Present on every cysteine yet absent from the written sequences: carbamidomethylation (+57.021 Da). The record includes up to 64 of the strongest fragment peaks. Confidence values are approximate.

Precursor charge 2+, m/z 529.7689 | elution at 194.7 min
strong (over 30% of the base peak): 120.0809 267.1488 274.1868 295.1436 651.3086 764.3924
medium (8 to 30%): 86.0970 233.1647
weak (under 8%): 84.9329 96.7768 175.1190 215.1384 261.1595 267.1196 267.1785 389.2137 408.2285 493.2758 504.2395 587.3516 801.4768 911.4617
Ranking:
1) FFLFDDVR (confidence 50%)
2) FFIFDDVR (confidence 50%)
Precursor neutral mass: 1057.523 Da
Peaks accounted for (best match): y1 175.1190 | y2 274.1868 | y3 389.2137 | y4 504.2395 | y5 651.3086 | y6 764.3924 | y7 911.4617 | b2 295.1436 | b3 408.2285 | a2 267.1488 | int FL-CO 233.1647 | int FL 261.1595 | immonium L/I 86.0970 | immonium F 120.0809

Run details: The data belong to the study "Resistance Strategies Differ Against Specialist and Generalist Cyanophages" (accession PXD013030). Recorded for this sample: organism: Synechococcus; treatment: cyanophage infection. For digestion, trypsin was used. Instrument used: Q Exactive. Fragmentation used: HCD.